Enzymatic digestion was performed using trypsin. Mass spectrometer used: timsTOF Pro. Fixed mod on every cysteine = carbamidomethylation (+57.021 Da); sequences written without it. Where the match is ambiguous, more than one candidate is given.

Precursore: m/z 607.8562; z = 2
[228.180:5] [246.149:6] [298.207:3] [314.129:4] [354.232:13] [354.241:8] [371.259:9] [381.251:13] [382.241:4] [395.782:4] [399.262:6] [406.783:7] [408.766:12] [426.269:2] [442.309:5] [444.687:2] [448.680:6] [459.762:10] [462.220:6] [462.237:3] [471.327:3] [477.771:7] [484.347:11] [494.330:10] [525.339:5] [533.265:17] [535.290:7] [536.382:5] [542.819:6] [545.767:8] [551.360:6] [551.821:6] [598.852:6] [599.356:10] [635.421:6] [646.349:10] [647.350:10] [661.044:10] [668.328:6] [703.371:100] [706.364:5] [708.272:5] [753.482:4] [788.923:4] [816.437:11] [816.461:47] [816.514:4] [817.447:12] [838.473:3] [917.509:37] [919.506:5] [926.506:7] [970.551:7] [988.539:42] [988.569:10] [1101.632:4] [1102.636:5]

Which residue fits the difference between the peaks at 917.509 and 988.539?
The gap equals 71.030 and corresponds to alanine (A), which has a residue mass of 71.037.

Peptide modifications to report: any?
No.

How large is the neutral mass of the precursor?
Result 1213.698 Da; calc: (m/z − 1.00728) × 2.

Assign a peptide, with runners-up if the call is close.
LLATLGLASEAR - confident, 99%

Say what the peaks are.
y4 462.237, y5 533.265, y6 646.349, y7 703.371, y8 816.461, y9 917.509, y10 988.539, y11 1101.632, b3 298.207, b4 399.262, b8 753.482, y10-H2O 970.551, b4-H2O 381.251, b5-H2O 494.330, b6-H2O 551.360, p-H2O²⁺ 598.852, p-NH3²⁺ 599.356, y11 M+1 1102.636

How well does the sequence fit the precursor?
m/z calculated: 607.8588. Resulting error: -4.3 ppm.

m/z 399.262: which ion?
The peak at m/z 399.262 belongs to b4, i.e. the first 4 residues (LLAT), charge 1+.

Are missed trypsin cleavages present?
None were missed.